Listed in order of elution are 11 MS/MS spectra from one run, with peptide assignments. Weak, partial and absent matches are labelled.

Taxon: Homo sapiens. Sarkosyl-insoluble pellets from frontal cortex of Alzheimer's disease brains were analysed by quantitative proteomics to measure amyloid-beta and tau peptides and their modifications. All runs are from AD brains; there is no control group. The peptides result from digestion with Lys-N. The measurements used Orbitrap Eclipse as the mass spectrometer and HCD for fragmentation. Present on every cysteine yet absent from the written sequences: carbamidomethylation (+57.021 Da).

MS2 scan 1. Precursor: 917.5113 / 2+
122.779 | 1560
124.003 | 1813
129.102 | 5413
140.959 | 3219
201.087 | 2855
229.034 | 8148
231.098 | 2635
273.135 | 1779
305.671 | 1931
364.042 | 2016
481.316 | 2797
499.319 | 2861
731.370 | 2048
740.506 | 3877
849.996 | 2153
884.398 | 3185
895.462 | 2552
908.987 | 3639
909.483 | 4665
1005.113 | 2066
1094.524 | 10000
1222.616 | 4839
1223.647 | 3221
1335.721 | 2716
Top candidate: KIKELKPEQETTPRH
Certainty: 0.60
Competing matches: none found
Precursor neutral mass: 1833.008 Da
Fragment annotation:
122.779 | 1560 "?"
124.003 | 1813 "?"
129.102 | 5413 "?"
140.959 | 3219 "?"
201.087 | 2855 "?"
229.034 | 8148 "?"
231.098 | 2635 "?"
273.135 | 1779 "?"
305.671 | 1931 "?"
364.042 | 2016 "?"
481.316 | 2797 "b4-H2O"
499.319 | 2861 "b4"
731.370 | 2048 "?"
740.506 | 3877 "b6"
849.996 | 2153 "?"
884.398 | 3185 "?"
895.462 | 2552 "?"
908.987 | 3639 "p-NH3^2"
909.483 | 4665 "p-NH3^2 M+1"
1005.113 | 2066 "?"
1094.524 | 10000 "y9"
1222.616 | 4839 "y10"
1223.647 | 3221 "?"
1335.721 | 2716 "y11"

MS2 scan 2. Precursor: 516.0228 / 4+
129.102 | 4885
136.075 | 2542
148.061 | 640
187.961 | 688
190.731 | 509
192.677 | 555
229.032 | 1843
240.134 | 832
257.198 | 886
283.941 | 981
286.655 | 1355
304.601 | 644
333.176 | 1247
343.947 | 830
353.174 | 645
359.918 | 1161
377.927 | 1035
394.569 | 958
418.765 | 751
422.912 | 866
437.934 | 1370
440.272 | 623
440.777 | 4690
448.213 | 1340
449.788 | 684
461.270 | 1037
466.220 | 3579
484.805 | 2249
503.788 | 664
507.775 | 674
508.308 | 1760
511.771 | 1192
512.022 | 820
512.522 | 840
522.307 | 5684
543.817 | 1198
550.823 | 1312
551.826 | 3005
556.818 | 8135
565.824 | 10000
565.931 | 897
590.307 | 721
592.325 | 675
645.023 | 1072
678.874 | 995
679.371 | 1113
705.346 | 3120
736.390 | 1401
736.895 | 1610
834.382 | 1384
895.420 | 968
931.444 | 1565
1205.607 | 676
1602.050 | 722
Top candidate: KRPRAVTAYSPEDEKKGE
Certainty: 0.99
Competing matches: none found
Modifications: none; Precursor mass error: -1.4 ppm; Share of listed intensity explained: 59%; Cleavages seen: 9 of 17; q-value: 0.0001; Precursor neutral mass: 2060.062 Da; Residues whose order the peaks leave open: K1-A8, K16-G17
Fragment annotation:
129.102 | 4885 "?"
136.075 | 2542 "imm. Y"
148.061 | 640 "y1"
187.961 | 688 "?"
190.731 | 509 "?"
192.677 | 555 "?"
229.032 | 1843 "?"
240.134 | 832 "?"
257.198 | 886 "internal KK"
283.941 | 981 "?"
286.655 | 1355 "y5-H2O^2"
304.601 | 644 "?"
333.176 | 1247 "y3"
343.947 | 830 "?"
353.174 | 645 "y6^2"
359.918 | 1161 "?"
377.927 | 1035 "?"
394.569 | 958 "?"
418.765 | 751 "?"
422.912 | 866 "?"
437.934 | 1370 "?"
440.272 | 623 "?"
440.777 | 4690 "b8^2"
448.213 | 1340 "?"
449.788 | 684 "?"
461.270 | 1037 "y4"
466.220 | 3579 "y8^2"
484.805 | 2249 "?"
503.788 | 664 "?"
507.775 | 674 "?"
508.308 | 1760 "?"
511.771 | 1192 "p-NH3^4"
512.022 | 820 "p-NH3^4 M+1"
512.522 | 840 "?"
522.307 | 5684 "b9^2"
543.817 | 1198 "?"
550.823 | 1312 "?"
551.826 | 3005 "?"
556.818 | 8135 "b10-H2O^2"
565.824 | 10000 "b10^2"
565.931 | 897 "?"
590.307 | 721 "y5"
592.325 | 675 "?"
645.023 | 1072 "?"
678.874 | 995 "b12^2"
679.371 | 1113 "b12^2 M+1"
705.346 | 3120 "y6"
736.390 | 1401 "b13^2"
736.895 | 1610 "b13^2 M+1"
834.382 | 1384 "y7"
895.420 | 968 "?"
931.444 | 1565 "y8"
1205.607 | 676 "?"
1602.050 | 722 "?"

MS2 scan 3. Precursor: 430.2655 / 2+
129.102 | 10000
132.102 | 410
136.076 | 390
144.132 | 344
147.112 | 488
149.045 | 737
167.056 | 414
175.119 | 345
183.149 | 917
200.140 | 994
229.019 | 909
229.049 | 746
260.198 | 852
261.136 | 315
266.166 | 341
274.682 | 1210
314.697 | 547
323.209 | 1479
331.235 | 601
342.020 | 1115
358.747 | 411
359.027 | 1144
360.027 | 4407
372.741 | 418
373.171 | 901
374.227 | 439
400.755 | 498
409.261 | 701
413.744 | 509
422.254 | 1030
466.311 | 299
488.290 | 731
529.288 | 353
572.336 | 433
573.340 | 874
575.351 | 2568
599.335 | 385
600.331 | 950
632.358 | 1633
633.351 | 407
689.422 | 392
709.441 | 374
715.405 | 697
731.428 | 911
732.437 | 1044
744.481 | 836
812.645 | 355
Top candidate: KVTAEAKI
Certainty: 0.90
Competing matches: none found
Modifications: none; Precursor mass error: -1.2 ppm; Share of listed intensity explained: 13%; Cleavages seen: 5 of 7; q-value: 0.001; Precursor neutral mass: 858.516 Da; Residues whose order the peaks leave open: T3-E5
Fragment annotation:
129.102 | 10000 "?"
132.102 | 410 "y1"
136.076 | 390 "?"
144.132 | 344 "?"
147.112 | 488 "?"
149.045 | 737 "?"
167.056 | 414 "?"
175.119 | 345 "?"
183.149 | 917 "?"
200.140 | 994 "?"
229.019 | 909 "?"
229.049 | 746 "?"
260.198 | 852 "y2"
261.136 | 315 "?"
266.166 | 341 "?"
274.682 | 1210 "?"
314.697 | 547 "?"
323.209 | 1479 "?"
331.235 | 601 "y3"
342.020 | 1115 "?"
358.747 | 411 "?"
359.027 | 1144 "?"
360.027 | 4407 "?"
372.741 | 418 "?"
373.171 | 901 "?"
374.227 | 439 "?"
400.755 | 498 "?"
409.261 | 701 "?"
413.744 | 509 "?"
422.254 | 1030 "?"
466.311 | 299 "?"
488.290 | 731 "?"
529.288 | 353 "b5"
572.336 | 433 "a6"
573.340 | 874 "?"
575.351 | 2568 "?"
599.335 | 385 "?"
600.331 | 950 "b6"
632.358 | 1633 "y6"
633.351 | 407 "?"
689.422 | 392 "?"
709.441 | 374 "?"
715.405 | 697 "?"
731.428 | 911 "y7"
732.437 | 1044 "?"
744.481 | 836 "?"
812.645 | 355 "?"

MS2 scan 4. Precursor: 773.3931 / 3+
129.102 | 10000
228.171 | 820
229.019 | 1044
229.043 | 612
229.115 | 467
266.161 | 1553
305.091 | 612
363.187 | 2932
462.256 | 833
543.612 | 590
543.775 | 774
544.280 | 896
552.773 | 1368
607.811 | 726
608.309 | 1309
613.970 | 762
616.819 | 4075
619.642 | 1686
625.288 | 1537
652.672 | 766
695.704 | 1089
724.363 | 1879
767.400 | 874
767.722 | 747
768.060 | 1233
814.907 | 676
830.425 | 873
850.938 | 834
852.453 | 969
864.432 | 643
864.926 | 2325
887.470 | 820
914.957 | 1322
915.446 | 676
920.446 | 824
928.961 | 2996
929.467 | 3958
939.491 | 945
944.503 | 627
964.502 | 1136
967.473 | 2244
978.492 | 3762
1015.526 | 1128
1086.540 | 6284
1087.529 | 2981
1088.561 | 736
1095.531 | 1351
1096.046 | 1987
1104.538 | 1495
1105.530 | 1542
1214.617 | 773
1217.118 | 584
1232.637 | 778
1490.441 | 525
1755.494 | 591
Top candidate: KCGSLGNIHHKPGGGQVEVKSE
Certainty: 0.90
Competing matches: none found
Modifications: only the fixed ones; Precursor mass error: -1.0 ppm; Share of listed intensity explained: 53%; Cleavages seen: 10 of 21; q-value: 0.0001; Precursor neutral mass: 2317.157 Da; Residues whose order the peaks leave open: G3-I8, P12-Q16, K20-E22
Fragment annotation:
129.102 | 10000 "?"
228.171 | 820 "internal VK"
229.019 | 1044 "?"
229.043 | 612 "?"
229.115 | 467 "?"
266.161 | 1553 "internal HK"
305.091 | 612 "internal CGS"
363.187 | 2932 "y3"
462.256 | 833 "y4"
543.612 | 590 "?"
543.775 | 774 "y11^2"
544.280 | 896 "y11^2 M+1"
552.773 | 1368 "b10^2"
607.811 | 726 "?"
608.309 | 1309 "b11-NH3^2"
613.970 | 762 "?"
616.819 | 4075 "b11^2"
619.642 | 1686 "?"
625.288 | 1537 "?"
652.672 | 766 "?"
695.704 | 1089 "?"
724.363 | 1879 "?"
767.400 | 874 "p-H2O^3"
767.722 | 747 "p-NH3^3"
768.060 | 1233 "p-NH3^3 M+1"
814.907 | 676 "b16^2"
830.425 | 873 "b8"
850.938 | 834 "?"
852.453 | 969 "?"
864.432 | 643 "b17^2"
864.926 | 2325 "?"
887.470 | 820 "?"
914.957 | 1322 "?"
915.446 | 676 "y9-NH3"
920.446 | 824 "b18-NH3^2"
928.961 | 2996 "b18^2"
929.467 | 3958 "b18^2 M+1"
939.491 | 945 "?"
944.503 | 627 "?"
964.502 | 1136 "?"
967.473 | 2244 "b9"
978.492 | 3762 "b19^2"
1015.526 | 1128 "y20^2"
1086.540 | 6284 "y11"
1087.529 | 2981 "?"
1088.561 | 736 "?"
1095.531 | 1351 "y21^2"
1096.046 | 1987 "?"
1104.538 | 1495 "b10"
1105.530 | 1542 "?"
1214.617 | 773 "?"
1217.118 | 584 "?"
1232.637 | 778 "b11"
1490.441 | 525 "?"
1755.494 | 591 "?"

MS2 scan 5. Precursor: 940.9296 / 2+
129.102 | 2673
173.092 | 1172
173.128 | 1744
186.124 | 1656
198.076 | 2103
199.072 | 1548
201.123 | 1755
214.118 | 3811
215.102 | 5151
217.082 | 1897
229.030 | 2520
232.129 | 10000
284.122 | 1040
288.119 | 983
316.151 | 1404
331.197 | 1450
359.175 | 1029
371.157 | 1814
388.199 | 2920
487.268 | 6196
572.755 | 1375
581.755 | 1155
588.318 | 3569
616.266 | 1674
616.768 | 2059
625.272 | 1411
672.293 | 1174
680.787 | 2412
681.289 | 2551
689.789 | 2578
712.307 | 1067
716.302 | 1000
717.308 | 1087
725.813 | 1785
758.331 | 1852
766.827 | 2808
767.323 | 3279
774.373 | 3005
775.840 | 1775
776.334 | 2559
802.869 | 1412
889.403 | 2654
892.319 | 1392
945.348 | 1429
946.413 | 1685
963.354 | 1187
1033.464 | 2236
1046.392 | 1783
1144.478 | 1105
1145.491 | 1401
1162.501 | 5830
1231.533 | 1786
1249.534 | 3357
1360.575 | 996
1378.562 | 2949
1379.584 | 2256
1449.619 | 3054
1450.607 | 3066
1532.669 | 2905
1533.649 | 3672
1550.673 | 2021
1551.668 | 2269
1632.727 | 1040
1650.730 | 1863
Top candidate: KCVVTGEDGSESEATVNV
Certainty: 0.99
Competing matches: none found
Modifications: only the fixed ones; Precursor mass error: -1.2 ppm; Share of listed intensity explained: 75%; Cleavages seen: 13 of 17; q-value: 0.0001; Precursor neutral mass: 1879.845 Da; Residues whose order the peaks leave open: K1-V3, G6-E7, N17-V18
Fragment annotation:
129.102 | 2673 "?"
173.092 | 1172 "internal AT"
173.128 | 1744 "internal VT-CO"
186.124 | 1656 "?"
198.076 | 2103 "?"
199.072 | 1548 "internal SE-H2O"
201.123 | 1755 "internal VT"
214.118 | 3811 "y2-H2O"
215.102 | 5151 "y2-NH3"
217.082 | 1897 "internal SE"
229.030 | 2520 "?"
232.129 | 10000 "y2"
284.122 | 1040 "?"
288.119 | 983 "internal TGE"
316.151 | 1404 "?"
331.197 | 1450 "y3"
359.175 | 1029 "internal CVV"
371.157 | 1814 "?"
388.199 | 2920 "b3"
487.268 | 6196 "b4"
572.755 | 1375 "b11-H2O^2"
581.755 | 1155 "b11^2"
588.318 | 3569 "b5"
616.266 | 1674 "b12-H2O^2"
616.768 | 2059 "b12-NH3^2"
625.272 | 1411 "b12^2"
672.293 | 1174 "?"
680.787 | 2412 "b13-H2O^2"
681.289 | 2551 "b13-NH3^2"
689.789 | 2578 "b13^2"
712.307 | 1067 "?"
716.302 | 1000 "b14-H2O^2"
717.308 | 1087 "?"
725.813 | 1785 "?"
758.331 | 1852 "?"
766.827 | 2808 "b15-H2O^2"
767.323 | 3279 "b15-NH3^2"
774.373 | 3005 "b7"
775.840 | 1775 "b15^2"
776.334 | 2559 "?"
802.869 | 1412 "?"
889.403 | 2654 "b8"
892.319 | 1392 "?"
945.348 | 1429 "?"
946.413 | 1685 "b9"
963.354 | 1187 "?"
1033.464 | 2236 "b10"
1046.392 | 1783 "?"
1144.478 | 1105 "b11-H2O"
1145.491 | 1401 "b11-NH3"
1162.501 | 5830 "b11"
1231.533 | 1786 "b12-H2O"
1249.534 | 3357 "b12"
1360.575 | 996 "b13-H2O"
1378.562 | 2949 "b13"
1379.584 | 2256 "?"
1449.619 | 3054 "b14"
1450.607 | 3066 "?"
1532.669 | 2905 "b15-H2O"
1533.649 | 3672 "b15-NH3"
1550.673 | 2021 "b15"
1551.668 | 2269 "b15 M+1"
1632.727 | 1040 "b16-NH3"
1650.730 | 1863 "?"

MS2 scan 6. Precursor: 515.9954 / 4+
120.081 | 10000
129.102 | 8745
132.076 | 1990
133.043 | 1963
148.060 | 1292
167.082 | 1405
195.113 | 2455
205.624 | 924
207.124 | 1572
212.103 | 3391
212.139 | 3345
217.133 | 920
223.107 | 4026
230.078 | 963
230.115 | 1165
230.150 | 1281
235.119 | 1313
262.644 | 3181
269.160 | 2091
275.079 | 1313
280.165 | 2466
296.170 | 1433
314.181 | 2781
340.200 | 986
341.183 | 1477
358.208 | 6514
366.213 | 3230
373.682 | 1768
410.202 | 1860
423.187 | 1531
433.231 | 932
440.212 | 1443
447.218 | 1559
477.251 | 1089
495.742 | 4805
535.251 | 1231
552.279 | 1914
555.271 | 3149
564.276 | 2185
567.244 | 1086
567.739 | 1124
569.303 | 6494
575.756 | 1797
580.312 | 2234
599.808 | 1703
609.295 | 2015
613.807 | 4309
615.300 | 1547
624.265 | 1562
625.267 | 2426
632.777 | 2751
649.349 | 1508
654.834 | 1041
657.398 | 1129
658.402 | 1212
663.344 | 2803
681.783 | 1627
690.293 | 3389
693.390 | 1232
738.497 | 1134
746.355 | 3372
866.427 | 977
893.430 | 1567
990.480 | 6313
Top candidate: KTQPNLDNCPFHDQPHL
Certainty: 0.99
Competing matches: none found
Modifications: only the fixed ones; Precursor mass error: -0.4 ppm; Share of listed intensity explained: 58%; Cleavages seen: 12 of 16; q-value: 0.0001; Precursor neutral mass: 2059.952 Da; Residues whose order the peaks leave open: K1-T2, P4-N5, D13-Q14, H16-L17
Fragment annotation:
120.081 | 10000 "imm. F"
129.102 | 8745 "?"
132.076 | 1990 "?"
133.043 | 1963 "imm. C(cam)"
148.060 | 1292 "?"
167.082 | 1405 "?"
195.113 | 2455 "?"
205.624 | 924 "?"
207.124 | 1572 "internal PH-CO"
212.103 | 3391 "internal PN"
212.139 | 3345 "b2-H2O"
217.133 | 920 "?"
223.107 | 4026 "?"
230.078 | 963 "internal DN"
230.115 | 1165 "internal TQ"
230.150 | 1281 "b2"
235.119 | 1313 "internal PH"
262.644 | 3181 "?"
269.160 | 2091 "y2"
275.079 | 1313 "internal NC"
280.165 | 2466 "?"
296.170 | 1433 "?"
314.181 | 2781 "?"
340.200 | 986 "b3-H2O"
341.183 | 1477 "b3-NH3"
358.208 | 6514 "b3"
366.213 | 3230 "y3"
373.682 | 1768 "y6^2"
410.202 | 1860 "?"
423.187 | 1531 "?"
433.231 | 932 "?"
440.212 | 1443 "internal PNLD"
447.218 | 1559 "y7^2"
477.251 | 1089 "y4-NH3"
495.742 | 4805 "y8^2"
535.251 | 1231 "?"
552.279 | 1914 "b5-NH3"
555.271 | 3149 "?"
564.276 | 2185 "?"
567.244 | 1086 "y9-NH3^2"
567.739 | 1124 "?"
569.303 | 6494 "b5"
575.756 | 1797 "y9^2"
580.312 | 2234 "?"
599.808 | 1703 "?"
609.295 | 2015 "y5"
613.807 | 4309 "?"
615.300 | 1547 "?"
624.265 | 1562 "y10-NH3^2"
625.267 | 2426 "internal PFHDQ"
632.777 | 2751 "y10^2"
649.349 | 1508 "?"
654.834 | 1041 "?"
657.398 | 1129 "?"
658.402 | 1212 "?"
663.344 | 2803 "?"
681.783 | 1627 "y11-NH3^2"
690.293 | 3389 "y11^2"
693.390 | 1232 "?"
738.497 | 1134 "?"
746.355 | 3372 "y6"
866.427 | 977 "?"
893.430 | 1567 "y7"
990.480 | 6313 "y8"

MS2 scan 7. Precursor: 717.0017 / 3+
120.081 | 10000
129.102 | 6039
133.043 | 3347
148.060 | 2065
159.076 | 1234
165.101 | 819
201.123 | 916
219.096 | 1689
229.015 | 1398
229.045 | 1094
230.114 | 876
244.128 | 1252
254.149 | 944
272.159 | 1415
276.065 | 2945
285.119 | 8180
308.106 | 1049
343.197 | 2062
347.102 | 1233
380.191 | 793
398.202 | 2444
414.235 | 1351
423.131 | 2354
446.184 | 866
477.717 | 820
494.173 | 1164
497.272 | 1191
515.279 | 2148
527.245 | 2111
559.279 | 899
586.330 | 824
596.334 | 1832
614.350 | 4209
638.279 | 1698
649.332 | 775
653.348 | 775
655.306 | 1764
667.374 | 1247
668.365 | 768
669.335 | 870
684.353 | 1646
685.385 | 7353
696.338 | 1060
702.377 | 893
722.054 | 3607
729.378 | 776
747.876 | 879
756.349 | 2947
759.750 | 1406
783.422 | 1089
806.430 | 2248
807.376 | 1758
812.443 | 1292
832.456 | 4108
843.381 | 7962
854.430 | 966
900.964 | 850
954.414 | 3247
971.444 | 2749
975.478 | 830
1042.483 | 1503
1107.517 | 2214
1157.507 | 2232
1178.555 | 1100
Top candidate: KDVATVAFCDAQSTQEIHE
Certainty: 0.99
Competing matches: none found
Modifications: only the fixed ones; Precursor mass error: +1.8 ppm; Share of listed intensity explained: 73%; Cleavages seen: 17 of 18; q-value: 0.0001; Precursor neutral mass: 2147.983 Da; Residues whose order the peaks leave open: K1-D2
Fragment annotation:
120.081 | 10000 "imm. F"
129.102 | 6039 "?"
133.043 | 3347 "imm. C(cam)"
148.060 | 2065 "y1"
159.076 | 1234 "?"
165.101 | 819 "?"
201.123 | 916 "internal TV"
219.096 | 1689 "?"
229.015 | 1398 "?"
229.045 | 1094 "?"
230.114 | 876 "internal TQ"
244.128 | 1252 "b2"
254.149 | 944 "internal VAT-H2O"
272.159 | 1415 "internal VAT"
276.065 | 2945 "internal CD"
285.119 | 8180 "y2"
308.106 | 1049 "internal FC"
343.197 | 2062 "b3"
347.102 | 1233 "internal CDA"
380.191 | 793 "y3-H2O"
398.202 | 2444 "y3"
414.235 | 1351 "b4"
423.131 | 2354 "internal FCD"
446.184 | 866 "internal STQE"
477.717 | 820 "y8-NH3^2"
494.173 | 1164 "internal AFCD"
497.272 | 1191 "b5-H2O"
515.279 | 2148 "b5"
527.245 | 2111 "y4"
559.279 | 899 "?"
586.330 | 824 "?"
596.334 | 1832 "b6-H2O"
614.350 | 4209 "b6"
638.279 | 1698 "y5-NH3"
649.332 | 775 "?"
653.348 | 775 "?"
655.306 | 1764 "y5"
667.374 | 1247 "b7-H2O"
668.365 | 768 "b7-NH3"
669.335 | 870 "?"
684.353 | 1646 "?"
685.385 | 7353 "b7"
696.338 | 1060 "?"
702.377 | 893 "?"
722.054 | 3607 "?"
729.378 | 776 "?"
747.876 | 879 "?"
756.349 | 2947 "y6"
759.750 | 1406 "?"
783.422 | 1089 "?"
806.430 | 2248 "?"
807.376 | 1758 "?"
812.443 | 1292 "?"
832.456 | 4108 "b8"
843.381 | 7962 "y7"
854.430 | 966 "?"
900.964 | 850 "?"
954.414 | 3247 "y8-NH3"
971.444 | 2749 "y8"
975.478 | 830 "?"
1042.483 | 1503 "y9"
1107.517 | 2214 "b10"
1157.507 | 2232 "y10"
1178.555 | 1100 "b11"

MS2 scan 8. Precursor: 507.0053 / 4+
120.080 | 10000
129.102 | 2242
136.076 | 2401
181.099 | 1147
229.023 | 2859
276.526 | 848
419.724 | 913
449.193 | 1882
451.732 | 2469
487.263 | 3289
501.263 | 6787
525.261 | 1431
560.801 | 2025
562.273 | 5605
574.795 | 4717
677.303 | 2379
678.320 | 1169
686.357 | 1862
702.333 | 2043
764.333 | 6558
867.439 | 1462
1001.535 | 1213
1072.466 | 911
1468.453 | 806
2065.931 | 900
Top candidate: KGDGM[Oxidation]RGLAVFISDIRNC
Certainty: 0.90
Competing matches: none found
Modifications: oxidation on M5; Precursor mass error: -0.5 ppm; Share of listed intensity explained: 61%; Cleavages seen: 7 of 17; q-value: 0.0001; Precursor neutral mass: 2023.992 Da; Residues whose order the peaks leave open: K1-A9, R16-C18
Fragment annotation:
120.080 | 10000 "imm. F"
129.102 | 2242 "?"
136.076 | 2401 "?"
181.099 | 1147 "?"
229.023 | 2859 "?"
276.526 | 848 "?"
419.724 | 913 "?"
449.193 | 1882 "y3"
451.732 | 2469 "b9^2"
487.263 | 3289 "?"
501.263 | 6787 "b10^2"
525.261 | 1431 "?"
560.801 | 2025 "?"
562.273 | 5605 "y4"
574.795 | 4717 "b11^2"
677.303 | 2379 "y5"
678.320 | 1169 "?"
686.357 | 1862 "?"
702.333 | 2043 "?"
764.333 | 6558 "y6"
867.439 | 1462 "?"
1001.535 | 1213 "b10"
1072.466 | 911 "?"
1468.453 | 806 "?"
2065.931 | 900 "?"

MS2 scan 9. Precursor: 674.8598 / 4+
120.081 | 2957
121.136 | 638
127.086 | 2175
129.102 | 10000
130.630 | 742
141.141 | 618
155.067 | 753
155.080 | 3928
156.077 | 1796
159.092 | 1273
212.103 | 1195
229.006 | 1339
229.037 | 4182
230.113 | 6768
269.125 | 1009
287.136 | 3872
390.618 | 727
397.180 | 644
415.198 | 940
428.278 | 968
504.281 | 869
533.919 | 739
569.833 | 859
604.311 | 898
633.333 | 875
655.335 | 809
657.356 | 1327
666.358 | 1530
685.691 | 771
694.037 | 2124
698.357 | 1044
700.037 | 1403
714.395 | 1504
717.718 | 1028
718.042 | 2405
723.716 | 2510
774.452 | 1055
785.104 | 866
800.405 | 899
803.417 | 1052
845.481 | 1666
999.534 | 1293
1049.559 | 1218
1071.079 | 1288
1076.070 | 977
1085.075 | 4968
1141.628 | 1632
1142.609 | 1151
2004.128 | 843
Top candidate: KIFDAAKAPIQWEERNVTAIQGPGG
Certainty: 0.90
Competing matches: none found
Modifications: none; Precursor mass error: +0.7 ppm; Share of listed intensity explained: 51%; Cleavages seen: 10 of 24; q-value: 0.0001; Precursor neutral mass: 2695.410 Da; Residues whose order the peaks leave open: K1-D4, A5-K7, P9-N16, P23-G25
Fragment annotation:
120.081 | 2957 "imm. F"
121.136 | 638 "?"
127.086 | 2175 "internal GP-CO"
129.102 | 10000 "?"
130.630 | 742 "?"
141.141 | 618 "?"
155.067 | 753 "?"
155.080 | 3928 "internal GP"
156.077 | 1796 "?"
159.092 | 1273 "imm. W"
212.103 | 1195 "y3-H2O"
229.006 | 1339 "?"
229.037 | 4182 "?"
230.113 | 6768 "y3"
269.125 | 1009 "y4-H2O"
287.136 | 3872 "y4"
390.618 | 727 "?"
397.180 | 644 "?"
415.198 | 940 "y5"
428.278 | 968 "?"
504.281 | 869 "b4"
533.919 | 739 "?"
569.833 | 859 "?"
604.311 | 898 "?"
633.333 | 875 "b16^3"
655.335 | 809 "y13-H2O^2"
657.356 | 1327 "?"
666.358 | 1530 "b17^3"
685.691 | 771 "?"
694.037 | 2124 "?"
698.357 | 1044 "?"
700.037 | 1403 "b18^3"
714.395 | 1504 "?"
717.718 | 1028 "?"
718.042 | 2405 "?"
723.716 | 2510 "b19^3"
774.452 | 1055 "b7"
785.104 | 866 "?"
800.405 | 899 "?"
803.417 | 1052 "?"
845.481 | 1666 "b8"
999.534 | 1293 "?"
1049.559 | 1218 "b18^2"
1071.079 | 1288 "?"
1076.070 | 977 "b19-H2O^2"
1085.075 | 4968 "b19^2"
1141.628 | 1632 "b20^2"
1142.609 | 1151 "?"
2004.128 | 843 "?"

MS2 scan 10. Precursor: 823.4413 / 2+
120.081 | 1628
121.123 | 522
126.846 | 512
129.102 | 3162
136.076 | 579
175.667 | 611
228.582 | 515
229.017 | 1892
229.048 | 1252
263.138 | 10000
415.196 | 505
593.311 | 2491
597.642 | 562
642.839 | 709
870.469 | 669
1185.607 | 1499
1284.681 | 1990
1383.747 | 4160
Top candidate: KKAQDEGLLSDVVPF
Certainty: 0.90
Competing matches: none found
Modifications: none; Precursor mass error: -2.6 ppm; Share of listed intensity explained: 70%; Cleavages seen: 4 of 14; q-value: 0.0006; Precursor neutral mass: 1644.868 Da; Residues whose order the peaks leave open: K1-L8, L9-D11, P14-F15
Fragment annotation:
120.081 | 1628 "imm. F"
121.123 | 522 "?"
126.846 | 512 "?"
129.102 | 3162 "?"
136.076 | 579 "?"
175.667 | 611 "?"
228.582 | 515 "?"
229.017 | 1892 "?"
229.048 | 1252 "?"
263.138 | 10000 "y2"
415.196 | 505 "?"
593.311 | 2491 "b11^2"
597.642 | 562 "?"
642.839 | 709 "b12^2"
870.469 | 669 "b8"
1185.607 | 1499 "b11"
1284.681 | 1990 "b12"
1383.747 | 4160 "b13"

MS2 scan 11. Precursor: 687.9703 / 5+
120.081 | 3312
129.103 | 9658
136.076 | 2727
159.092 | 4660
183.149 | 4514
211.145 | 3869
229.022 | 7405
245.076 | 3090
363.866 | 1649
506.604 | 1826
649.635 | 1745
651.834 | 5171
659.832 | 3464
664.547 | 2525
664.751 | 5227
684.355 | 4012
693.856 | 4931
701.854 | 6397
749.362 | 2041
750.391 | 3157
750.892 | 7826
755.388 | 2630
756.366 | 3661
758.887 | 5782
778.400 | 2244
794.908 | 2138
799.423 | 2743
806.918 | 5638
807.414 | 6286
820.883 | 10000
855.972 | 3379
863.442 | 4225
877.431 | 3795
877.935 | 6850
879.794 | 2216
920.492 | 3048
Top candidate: KLTQDSRM[Oxidation]ESPIPILPLPTPDAETEKLIRM
Certainty: 0.60
Competing matches: none found
Precursor neutral mass: 3434.815 Da
Fragment annotation:
120.081 | 3312 "?"
129.103 | 9658 "?"
136.076 | 2727 "?"
159.092 | 4660 "?"
183.149 | 4514 "?"
211.145 | 3869 "?"
229.022 | 7405 "?"
245.076 | 3090 "?"
363.866 | 1649 "?"
506.604 | 1826 "?"
649.635 | 1745 "?"
651.834 | 5171 "y11^2"
659.832 | 3464 "?"
664.547 | 2525 "?"
664.751 | 5227 "?"
684.355 | 4012 "p-H2O^5"
693.856 | 4931 "y12-NH3^2"
701.854 | 6397 "b12^2"
749.362 | 2041 "?"
750.391 | 3157 "b13^2"
750.892 | 7826 "y13^2"
755.388 | 2630 "?"
756.366 | 3661 "?"
758.887 | 5782 "?"
778.400 | 2244 "?"
794.908 | 2138 "?"
799.423 | 2743 "?"
806.918 | 5638 "b14^2"
807.414 | 6286 "b14^2 M+1"
820.883 | 10000 "?"
855.972 | 3379 "y15^2"
863.442 | 4225 "?"
877.431 | 3795 "?"
877.935 | 6850 "?"
879.794 | 2216 "?"
920.492 | 3048 "?"